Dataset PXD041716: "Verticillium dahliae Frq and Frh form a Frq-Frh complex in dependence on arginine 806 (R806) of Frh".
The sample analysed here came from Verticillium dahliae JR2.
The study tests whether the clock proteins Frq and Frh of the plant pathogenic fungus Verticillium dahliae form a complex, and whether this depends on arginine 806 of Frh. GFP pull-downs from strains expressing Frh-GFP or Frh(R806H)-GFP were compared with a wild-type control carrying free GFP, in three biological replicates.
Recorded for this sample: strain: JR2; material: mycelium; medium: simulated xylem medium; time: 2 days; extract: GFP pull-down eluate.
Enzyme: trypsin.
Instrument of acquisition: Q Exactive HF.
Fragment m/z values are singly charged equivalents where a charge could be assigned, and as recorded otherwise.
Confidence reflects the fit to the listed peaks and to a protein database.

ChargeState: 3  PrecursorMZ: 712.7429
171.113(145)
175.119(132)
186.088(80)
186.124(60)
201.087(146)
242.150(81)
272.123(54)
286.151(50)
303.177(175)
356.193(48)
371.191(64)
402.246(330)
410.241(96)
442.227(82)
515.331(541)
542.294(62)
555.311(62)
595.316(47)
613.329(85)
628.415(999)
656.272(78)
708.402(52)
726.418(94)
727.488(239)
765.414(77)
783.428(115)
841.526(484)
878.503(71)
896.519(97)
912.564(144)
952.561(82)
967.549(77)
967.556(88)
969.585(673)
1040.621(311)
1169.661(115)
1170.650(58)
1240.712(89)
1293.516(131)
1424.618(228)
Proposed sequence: GIGQSVAIGLAEAGANVLLVQR (0.99)
Modified residues: none | Molecular formula: C93H162N28O29 | Precursor error: +0.3 ppm | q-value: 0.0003 | Neutral mass: 2135.207 Da
Ion assignments: 175.12 (y1), 303.18 (y2), 402.25 (y3), 515.33 (y4), 628.42 (y5), 727.49 (y6), 841.53 (y7), 912.56 (y8), 969.59 (y9), 1040.62 (y10), 1169.66 (y11), 1240.71 (y12), 171.11 (b2), 356.19 (b4), 542.29 (b6), 613.33 (b7), 726.42 (b8), 896.52 (b10), 967.56 (b11), 286.15 (y2-NH3), 952.56 (y9-NH3), 595.32 (b7-H2O), 708.40 (b8-H2O), 878.50 (b10-H2O), 186.09 (internal GQ), 201.09 (internal AE), 242.15 (internal AIG), 272.12 (internal AEA), 371.19 (internal GLAE)